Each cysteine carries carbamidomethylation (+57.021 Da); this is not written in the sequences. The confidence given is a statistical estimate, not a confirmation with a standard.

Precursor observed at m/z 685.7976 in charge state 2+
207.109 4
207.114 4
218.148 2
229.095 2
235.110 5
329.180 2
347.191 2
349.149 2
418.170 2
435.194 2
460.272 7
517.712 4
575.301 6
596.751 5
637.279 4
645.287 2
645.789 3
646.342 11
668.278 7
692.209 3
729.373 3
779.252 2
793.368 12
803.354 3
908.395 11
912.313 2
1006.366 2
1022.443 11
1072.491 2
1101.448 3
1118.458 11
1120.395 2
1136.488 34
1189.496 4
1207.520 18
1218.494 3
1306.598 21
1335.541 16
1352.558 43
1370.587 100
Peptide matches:
* YANNDM(+15.99)ADLEAK (99%)
Chemical formula: C56H87N15O23S | Error: -1.0 ppm | Bonds covered: 10 of 11 | Source protein: 2-amino-3-ketobutyrate coenzyme A ligase (kbl, B2ULD3) | Protein positions: 154-165
Peak labels:
207.114,a2
218.148,y2
235.110,b2
329.180,y3-18
347.191,y3
349.149,b3
460.272,y4
575.301,y5
646.342,y6
729.373,y7-64
779.252,b7-17
793.368,y7
908.395,y8
1022.443,y9
1072.491,y10-64
1118.458,y10-18
1136.488,y10
1189.496,y11-18
1207.520,y11
1370.587,precursor

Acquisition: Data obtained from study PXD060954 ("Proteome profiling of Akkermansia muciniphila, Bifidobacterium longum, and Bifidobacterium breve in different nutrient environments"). This sample is of Akkermansia muciniphila ATCC BAA-835 origin. The proteins had been digested by trypsin. Instrument used: timsTOF Pro.